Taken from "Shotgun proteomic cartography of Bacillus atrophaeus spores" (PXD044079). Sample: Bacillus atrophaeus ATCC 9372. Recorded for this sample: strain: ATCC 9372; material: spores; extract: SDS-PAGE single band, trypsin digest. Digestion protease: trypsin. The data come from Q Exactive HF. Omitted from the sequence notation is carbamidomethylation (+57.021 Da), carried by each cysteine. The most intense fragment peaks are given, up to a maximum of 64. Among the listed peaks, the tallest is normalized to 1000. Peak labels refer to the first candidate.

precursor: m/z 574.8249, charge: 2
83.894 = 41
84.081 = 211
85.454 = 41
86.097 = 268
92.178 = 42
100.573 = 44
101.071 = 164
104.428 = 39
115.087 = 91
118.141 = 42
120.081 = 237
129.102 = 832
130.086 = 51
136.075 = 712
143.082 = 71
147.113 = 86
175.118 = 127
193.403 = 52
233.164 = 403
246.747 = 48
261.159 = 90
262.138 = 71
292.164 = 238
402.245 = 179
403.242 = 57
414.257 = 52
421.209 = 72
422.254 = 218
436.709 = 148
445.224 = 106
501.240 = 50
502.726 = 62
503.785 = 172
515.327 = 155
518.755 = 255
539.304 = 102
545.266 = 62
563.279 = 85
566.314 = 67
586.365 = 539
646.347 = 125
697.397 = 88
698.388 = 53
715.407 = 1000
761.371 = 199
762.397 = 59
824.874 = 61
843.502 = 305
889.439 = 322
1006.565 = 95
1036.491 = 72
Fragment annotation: {"y1 +R": 175.118, "y3 +LN": 402.245, "y4 +I": 515.327, "y5 +A": 586.365, "y6 +E": 715.407, "y7 +K": 843.502, "y7++": 422.254, "y8 +Y": 1006.565, "y8++": 503.785, "y9++ +A": 539.304, "b2 +AA": 143.082, "b5 +YKE": 563.279, "y6-H2O": 697.397, "b5-H2O": 545.266, "a2": 115.087, "precursor-NH3++": 566.314, "internal-YK": 292.164, "internal-YKE": 421.209, "immonium K-NH3": 84.081, "immonium L/I": 86.097, "immonium Y": 136.075}
Suggested sequence: AAYKEAILNR
Confidence: 99%
Error: +0.3 ppm
Intensity explained: 55%
Backbone bonds with an ion: 8 of 9
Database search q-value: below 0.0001
Protein match: PTS fructose transporter subunit IIA (BATR1942_04965, A0ABM5LVH5)
Taxon: Bacillus atrophaeus
Order not shown by the fragments: L8-N9